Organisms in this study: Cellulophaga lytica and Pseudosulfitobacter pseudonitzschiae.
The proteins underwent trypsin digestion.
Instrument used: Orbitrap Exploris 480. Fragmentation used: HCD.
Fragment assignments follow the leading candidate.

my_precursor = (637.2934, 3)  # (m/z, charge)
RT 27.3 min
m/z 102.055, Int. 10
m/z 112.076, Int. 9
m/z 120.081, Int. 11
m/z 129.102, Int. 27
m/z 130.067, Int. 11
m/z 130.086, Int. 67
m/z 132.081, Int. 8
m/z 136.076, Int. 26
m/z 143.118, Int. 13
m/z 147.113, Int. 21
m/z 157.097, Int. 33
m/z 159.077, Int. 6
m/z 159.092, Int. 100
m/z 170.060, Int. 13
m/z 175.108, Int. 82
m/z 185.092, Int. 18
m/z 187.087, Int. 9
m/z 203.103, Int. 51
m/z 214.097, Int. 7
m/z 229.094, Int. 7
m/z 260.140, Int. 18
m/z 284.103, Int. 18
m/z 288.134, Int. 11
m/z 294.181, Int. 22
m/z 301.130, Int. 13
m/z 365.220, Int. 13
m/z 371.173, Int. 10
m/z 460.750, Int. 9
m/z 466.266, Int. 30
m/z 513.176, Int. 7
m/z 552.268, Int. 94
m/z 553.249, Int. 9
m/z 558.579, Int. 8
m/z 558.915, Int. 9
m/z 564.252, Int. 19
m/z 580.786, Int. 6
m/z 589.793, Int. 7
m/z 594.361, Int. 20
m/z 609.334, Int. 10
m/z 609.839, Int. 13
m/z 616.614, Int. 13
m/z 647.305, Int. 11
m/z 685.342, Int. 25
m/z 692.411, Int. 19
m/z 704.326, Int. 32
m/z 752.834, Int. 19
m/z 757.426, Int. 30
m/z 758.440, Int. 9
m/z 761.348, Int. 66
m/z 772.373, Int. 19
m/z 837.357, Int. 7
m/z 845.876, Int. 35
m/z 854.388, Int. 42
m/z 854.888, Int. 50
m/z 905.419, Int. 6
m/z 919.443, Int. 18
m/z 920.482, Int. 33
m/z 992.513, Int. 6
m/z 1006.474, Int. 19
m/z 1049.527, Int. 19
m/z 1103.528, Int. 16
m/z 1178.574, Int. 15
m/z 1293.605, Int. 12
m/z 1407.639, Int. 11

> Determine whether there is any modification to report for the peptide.
No, there is none to report.

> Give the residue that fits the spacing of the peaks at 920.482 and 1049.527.
Gap of 129.045 observed, consistent with residue mass 129.043 for glutamate (E).

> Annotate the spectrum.
m/z 102.055: immonium E
m/z 120.081: immonium F
m/z 129.102: y1-H2O
m/z 130.086: y1-NH3
m/z 136.076: immonium Y
m/z 147.113: y1
m/z 159.092: immonium W
m/z 175.108: a2
m/z 185.092: b2-H2O
m/z 203.103: b2
m/z 229.094: NN internal
m/z 260.140: TW-CO internal
m/z 288.134: TW internal
m/z 294.181: y2
m/z 301.130: WN internal
m/z 365.220: y3
m/z 371.173: b3-H2O
m/z 460.750: y7++
m/z 466.266: y4
m/z 580.786: y9-H2O++
m/z 589.793: y9++
m/z 594.361: y5
m/z 647.305: y10++
m/z 704.326: y11++
m/z 752.834: y12-NH3++
m/z 757.426: y6
m/z 761.348: y12++
m/z 845.876: y13-NH3++
m/z 854.388: y13++
m/z 854.888: y13++ iso1
m/z 920.482: y7
m/z 1049.527: y8
m/z 1178.574: y9
m/z 1293.605: y10
m/z 1407.639: y11

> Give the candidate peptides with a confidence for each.
* TTWNNDEEYYKTAFK [very high]

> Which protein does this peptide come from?
Phosphoenolpyruvate carboxykinase (ATP) (pckA, F0RDJ9, Cellulophaga lytica), residues 494 to 508.